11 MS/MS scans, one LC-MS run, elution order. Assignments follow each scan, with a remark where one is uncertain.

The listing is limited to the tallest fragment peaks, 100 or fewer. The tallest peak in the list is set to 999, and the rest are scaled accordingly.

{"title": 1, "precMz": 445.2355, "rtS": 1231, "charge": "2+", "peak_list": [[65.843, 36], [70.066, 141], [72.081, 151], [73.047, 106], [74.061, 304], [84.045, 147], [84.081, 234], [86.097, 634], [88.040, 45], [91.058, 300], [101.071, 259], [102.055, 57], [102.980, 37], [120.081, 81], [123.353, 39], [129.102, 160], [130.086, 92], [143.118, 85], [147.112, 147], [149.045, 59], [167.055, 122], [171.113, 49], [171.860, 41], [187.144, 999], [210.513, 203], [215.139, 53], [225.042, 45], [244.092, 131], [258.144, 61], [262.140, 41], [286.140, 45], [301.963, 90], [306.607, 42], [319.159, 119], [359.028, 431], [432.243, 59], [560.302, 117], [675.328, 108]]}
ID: TLDGALGDK (99%)
Matched intensity: 58%
Peaks accounted for:
74.06  a(1)
84.08  imm. K-NH3
86.10  imm. L/I
88.04  imm. D
129.10  y(1)-H2O
130.09  y(1)-NH3
143.12  int. LG-CO
147.11  y(1)
171.11  int. LG
187.14  a(2)
215.14  b(2)
244.09  int. DGA
262.14  y(2)
286.14  int. LDG
319.16  y(3)
432.24  y(4)
560.30  y(6)
675.33  y(7)

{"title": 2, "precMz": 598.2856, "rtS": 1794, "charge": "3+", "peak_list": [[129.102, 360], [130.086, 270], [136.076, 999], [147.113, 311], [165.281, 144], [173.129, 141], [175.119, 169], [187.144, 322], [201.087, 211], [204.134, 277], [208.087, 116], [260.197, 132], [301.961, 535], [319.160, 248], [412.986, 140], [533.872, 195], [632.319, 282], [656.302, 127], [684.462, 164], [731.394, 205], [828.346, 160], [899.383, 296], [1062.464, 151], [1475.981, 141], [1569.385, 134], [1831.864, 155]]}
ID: ILM[Dioxidation]HEGDAYVAEIDGK (85%); alternatively none of these (15%)
Matched intensity: 61%
Peaks accounted for:
129.10  y(1)-H2O
130.09  y(1)-NH3
136.08  imm. Y
147.11  y(1)
201.09  int. AE
204.13  y(2)
319.16  y(3)
632.32  y(6)
656.30  b(5)
731.39  y(7)
828.35  b(7)
899.38  b(8)
1062.46  b(9)

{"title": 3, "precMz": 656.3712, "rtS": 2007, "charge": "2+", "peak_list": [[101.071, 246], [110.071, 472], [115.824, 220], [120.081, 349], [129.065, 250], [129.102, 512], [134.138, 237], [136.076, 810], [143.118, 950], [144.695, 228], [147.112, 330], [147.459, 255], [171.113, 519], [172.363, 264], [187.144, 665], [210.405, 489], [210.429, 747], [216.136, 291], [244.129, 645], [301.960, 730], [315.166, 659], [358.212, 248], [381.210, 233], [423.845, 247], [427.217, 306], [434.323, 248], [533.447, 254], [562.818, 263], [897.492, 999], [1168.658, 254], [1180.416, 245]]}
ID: AVSGVPSELLNPK at M+1 (80%); alternatively none of these (20%)
Peaks accounted for:
129.10  y(1)-H2O
143.12  a(2)
147.11  y(1)
171.11  b(2)
244.13  int. VSG
315.17  b(4)
358.21  y(3)
427.22  int. PSEL
897.49  y(8)

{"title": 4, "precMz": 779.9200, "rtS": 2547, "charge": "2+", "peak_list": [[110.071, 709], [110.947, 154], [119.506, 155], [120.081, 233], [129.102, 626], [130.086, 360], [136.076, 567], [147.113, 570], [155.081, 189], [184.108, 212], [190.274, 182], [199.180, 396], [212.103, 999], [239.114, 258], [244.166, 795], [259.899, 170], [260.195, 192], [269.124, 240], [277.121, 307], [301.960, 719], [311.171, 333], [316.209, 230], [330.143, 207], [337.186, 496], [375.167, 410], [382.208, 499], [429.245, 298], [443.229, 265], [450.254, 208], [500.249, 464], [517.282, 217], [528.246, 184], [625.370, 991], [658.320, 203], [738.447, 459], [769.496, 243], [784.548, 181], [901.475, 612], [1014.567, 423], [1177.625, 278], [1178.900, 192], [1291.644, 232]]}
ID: LGPNYLM[Dioxidation]LPVNAPK (90%)
Matched intensity: 49%
Peaks accounted for:
129.10  y(1)-H2O
130.09  y(1)-NH3
136.08  imm. Y
147.11  y(1)
244.17  y(2)
269.12  int. GPN
311.17  int. PVN
375.17  int. PNY
382.21  b(4)
429.25  y(4)
528.25  b(5)-NH3
625.37  y(6)
738.45  y(7)
901.48  y(8)
1014.57  y(9)
1177.63  y(10)

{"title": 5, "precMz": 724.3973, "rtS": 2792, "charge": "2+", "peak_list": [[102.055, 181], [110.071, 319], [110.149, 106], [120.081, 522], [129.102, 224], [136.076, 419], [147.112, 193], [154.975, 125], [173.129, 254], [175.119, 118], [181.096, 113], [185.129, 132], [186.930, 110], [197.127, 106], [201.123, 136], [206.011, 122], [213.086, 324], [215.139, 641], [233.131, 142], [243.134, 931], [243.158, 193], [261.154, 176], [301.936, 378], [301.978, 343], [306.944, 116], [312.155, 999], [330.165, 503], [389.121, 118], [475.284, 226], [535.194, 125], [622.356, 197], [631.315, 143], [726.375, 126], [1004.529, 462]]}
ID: LESLPDVAFTIGGK at M+1 (99%)
Matched intensity: 64%
Peaks accounted for:
102.06  imm. E
120.08  imm. F
129.10  y(1)-H2O
147.11  y(1)
173.13  int. SL-CO
201.12  int. SL
213.09  int. PD
215.14  a(2)
243.13  b(2)
261.15  y(3)
312.16  b(3)-H2O
330.17  b(3)
475.28  y(5)
622.36  y(6)
1004.53  y(10)

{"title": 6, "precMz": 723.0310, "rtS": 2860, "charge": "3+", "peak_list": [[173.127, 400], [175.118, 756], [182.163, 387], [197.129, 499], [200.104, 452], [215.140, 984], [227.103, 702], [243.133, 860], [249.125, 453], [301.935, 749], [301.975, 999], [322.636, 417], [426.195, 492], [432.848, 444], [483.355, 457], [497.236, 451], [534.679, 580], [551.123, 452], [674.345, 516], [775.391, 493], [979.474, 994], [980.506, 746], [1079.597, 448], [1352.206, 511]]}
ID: ELFPEAQATSIGFTQEELR at M+1 (90%)
Matched intensity: 39%
Peaks accounted for:
175.12  y(1)
215.14  a(2)
243.13  b(2)
426.20  int. PEAQ
497.24  int. PEAQA
674.35  y(5)
775.39  y(6)
979.47  y(8)

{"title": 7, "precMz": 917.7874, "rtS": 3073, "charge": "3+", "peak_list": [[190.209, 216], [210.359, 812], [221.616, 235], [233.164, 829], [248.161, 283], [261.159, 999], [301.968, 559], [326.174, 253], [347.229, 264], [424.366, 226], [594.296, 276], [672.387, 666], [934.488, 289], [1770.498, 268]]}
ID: LFIQTIDADHEDRFDFDPLDVTK at M+1 (60%); alternatively none of these (40%)
Peaks accounted for:
233.16  a(2)
248.16  y(2)
261.16  b(2)
326.17  int. DPL
347.23  y(3)
672.39  y(6)
934.49  y(8)

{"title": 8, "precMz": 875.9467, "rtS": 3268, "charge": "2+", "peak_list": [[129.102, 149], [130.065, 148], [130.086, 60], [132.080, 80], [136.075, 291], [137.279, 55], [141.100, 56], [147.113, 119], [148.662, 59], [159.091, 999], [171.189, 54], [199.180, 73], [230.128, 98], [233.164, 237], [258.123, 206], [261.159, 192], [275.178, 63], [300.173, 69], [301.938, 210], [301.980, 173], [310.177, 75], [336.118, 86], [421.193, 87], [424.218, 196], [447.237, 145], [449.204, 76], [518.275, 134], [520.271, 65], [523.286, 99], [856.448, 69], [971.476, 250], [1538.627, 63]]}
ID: FLWAYVN[Deamidated]GYLVNYK (90%)
Matched intensity: 74%
Peaks accounted for:
129.10  y(1)-H2O
130.09  y(1)-NH3
136.08  imm. Y
147.11  y(1)
159.09  imm. W
230.13  int. WA-CO
233.16  a(2)
258.12  int. WA
261.16  b(2)
310.18  y(2)
336.12  int. N[Deamidated]GY
424.22  y(3)
447.24  b(3)
449.20  int. AYVN[Deamidated]
518.28  b(4)
523.29  y(4)
856.45  y(7)
971.48  y(8)

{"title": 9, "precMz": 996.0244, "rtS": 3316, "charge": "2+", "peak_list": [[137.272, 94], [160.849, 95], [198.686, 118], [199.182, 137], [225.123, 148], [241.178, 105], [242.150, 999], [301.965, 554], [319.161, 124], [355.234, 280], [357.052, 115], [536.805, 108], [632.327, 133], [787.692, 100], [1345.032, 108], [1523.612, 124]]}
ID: LQIIEADADLYLAEIDGK at M+1 (60%); alternatively none of these (40%)
Peaks accounted for:
225.12  b(2)-NH3
242.15  b(2)
319.16  y(3)
355.23  b(3)
632.33  y(6)

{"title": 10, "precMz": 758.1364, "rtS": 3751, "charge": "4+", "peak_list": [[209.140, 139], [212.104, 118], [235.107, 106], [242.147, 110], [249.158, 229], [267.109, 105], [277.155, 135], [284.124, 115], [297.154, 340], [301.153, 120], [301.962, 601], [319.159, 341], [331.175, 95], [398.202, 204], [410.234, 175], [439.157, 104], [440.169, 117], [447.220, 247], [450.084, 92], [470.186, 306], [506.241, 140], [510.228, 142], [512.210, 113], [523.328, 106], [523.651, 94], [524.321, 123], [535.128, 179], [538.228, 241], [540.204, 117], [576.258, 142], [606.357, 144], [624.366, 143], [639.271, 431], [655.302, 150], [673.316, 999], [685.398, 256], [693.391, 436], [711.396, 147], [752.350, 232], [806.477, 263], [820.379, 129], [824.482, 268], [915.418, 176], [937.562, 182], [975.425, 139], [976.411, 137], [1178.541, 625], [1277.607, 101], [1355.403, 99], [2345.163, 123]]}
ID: TPAQLLSILYLTGDEHVPGGFFPEGAN[Deamidated]GK (85%); alternatively none of these (15%)
Matched intensity: 59%
Peaks accounted for:
242.15  a(3)
249.16  int. LY-CO
267.11  int. EH
277.16  int. LY
284.12  int. PEG
297.15  int. PAQ
319.16  y(3)
398.20  b(4)
410.23  int. PAQL
439.16  int. GDEH
447.22  y(5)
470.19  int. PEGAN[Deamidated]
576.26  y(6)
606.36  b(6)-H2O
624.37  b(6)
655.30  y(7)-H2O
673.32  y(7)
693.39  b(7)-H2O
711.40  b(7)
806.48  b(8)-H2O
820.38  y(8)
824.48  b(8)
937.56  b(9)
1178.54  y(12)
1277.61  y(13)

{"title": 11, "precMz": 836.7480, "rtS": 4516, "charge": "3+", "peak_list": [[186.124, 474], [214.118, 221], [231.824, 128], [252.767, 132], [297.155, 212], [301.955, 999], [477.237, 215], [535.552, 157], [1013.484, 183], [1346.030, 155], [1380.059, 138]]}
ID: NVTVFTEVLQDTFLEFFDSQK at M+1 (55%); alternatively none of these (45%)
Peaks accounted for:
186.12  a(2)
214.12  b(2)
297.16  b(3)-H2O
477.24  y(4)
1013.48  y(8)

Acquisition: The study covers Hordeum vulgare and Rhizopus arrhizus. Brewer's spent grain, a brewing side stream, was fermented in solid state with the edible fungus Rhizopus oryzae to make a protein-rich extract for food use. Proteomics characterised the protein composition of raw and fermented spent grain and of protein extracts made from fermented and non-fermented grain, including different fermentation times. Experimental condition: treatment: solid-state fermentation with Rhizopus oryzae. enzyme=trypsin. Acquisition: HCD on Q Exactive HF.